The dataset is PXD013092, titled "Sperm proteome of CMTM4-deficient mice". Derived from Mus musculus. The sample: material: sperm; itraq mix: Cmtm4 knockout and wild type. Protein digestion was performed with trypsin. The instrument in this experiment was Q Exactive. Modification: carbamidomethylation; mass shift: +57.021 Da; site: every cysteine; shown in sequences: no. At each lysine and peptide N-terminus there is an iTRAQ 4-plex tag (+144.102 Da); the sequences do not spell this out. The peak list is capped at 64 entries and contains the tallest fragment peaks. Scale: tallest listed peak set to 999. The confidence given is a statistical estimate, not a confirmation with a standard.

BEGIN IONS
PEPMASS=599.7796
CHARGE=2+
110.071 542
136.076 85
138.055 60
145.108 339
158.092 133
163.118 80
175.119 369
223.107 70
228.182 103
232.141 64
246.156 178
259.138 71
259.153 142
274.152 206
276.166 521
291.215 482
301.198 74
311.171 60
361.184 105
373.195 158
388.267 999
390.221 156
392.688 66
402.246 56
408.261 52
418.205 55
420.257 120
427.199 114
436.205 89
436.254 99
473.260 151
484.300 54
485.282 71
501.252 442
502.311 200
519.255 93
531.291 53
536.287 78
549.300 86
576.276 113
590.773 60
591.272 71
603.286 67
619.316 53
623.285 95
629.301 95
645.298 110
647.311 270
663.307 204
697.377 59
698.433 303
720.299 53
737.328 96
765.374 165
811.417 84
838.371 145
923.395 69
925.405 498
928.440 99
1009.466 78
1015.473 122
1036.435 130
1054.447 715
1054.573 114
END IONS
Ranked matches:
  ESTNSMETR (almost certain, 99%)
Precursor mass error: +2.4 ppm; Backbone bonds with an ion: 7 of 8; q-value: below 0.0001; From protein: Prefoldin subunit 3 (Vbp1, P61759); Residues: 95-103
Peak assignments: 276.166 is y2; 925.405 is y8; 175.119 is y1; 145.108 is cleaved tag; 274.152 is b1; 663.307 is b5; 246.156 is a1; 838.371 is y7; 158.092 is y1-NH3; 576.276 is b4; 645.298 is b5-H2O; 361.184 is b2; 737.328 is y6; 623.285 is y5; 591.272 is precursor-NH3²⁺; 259.138 is y2-NH3; 923.395 is b7; 590.773 is precursor-H2O²⁺; 720.299 is y6-NH3